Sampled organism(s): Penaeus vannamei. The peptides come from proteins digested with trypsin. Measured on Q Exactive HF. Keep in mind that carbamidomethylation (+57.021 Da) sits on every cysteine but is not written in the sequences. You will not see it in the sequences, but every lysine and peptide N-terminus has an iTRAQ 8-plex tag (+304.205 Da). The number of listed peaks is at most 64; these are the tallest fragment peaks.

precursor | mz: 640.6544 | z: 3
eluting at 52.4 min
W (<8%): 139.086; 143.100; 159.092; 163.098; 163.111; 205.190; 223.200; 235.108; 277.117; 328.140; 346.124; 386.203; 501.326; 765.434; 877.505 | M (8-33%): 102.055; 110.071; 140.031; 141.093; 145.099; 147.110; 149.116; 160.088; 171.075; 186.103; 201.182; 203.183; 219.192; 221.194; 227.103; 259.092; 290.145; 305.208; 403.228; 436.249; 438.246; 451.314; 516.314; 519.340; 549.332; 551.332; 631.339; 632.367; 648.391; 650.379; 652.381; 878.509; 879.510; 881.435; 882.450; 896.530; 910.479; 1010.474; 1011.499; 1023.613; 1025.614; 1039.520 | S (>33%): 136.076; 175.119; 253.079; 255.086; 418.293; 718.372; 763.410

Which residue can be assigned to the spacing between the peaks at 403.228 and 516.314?
The gap is 113.086, which matches leucine or isoleucine (L/I), residue mass 113.084.

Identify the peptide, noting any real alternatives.
LTEDFEYSDILDR
Confidence: firm

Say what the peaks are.
102.055 Imm-E
136.076 Imm-Y
175.119 y1
290.145 y2
346.124 TED internal
386.203 y3-17
403.228 y3
418.293 b1
501.326 b2-18
516.314 y4
519.340 b2
631.339 y5
648.391 b3
718.372 y6
763.410 b4
881.435 y7
910.479 b5
1010.474 y8
1039.520 b6

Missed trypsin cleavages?
None were missed.

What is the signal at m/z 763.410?
m/z 763.410, ion b4, the first 4 residues (LTED), charge 1+.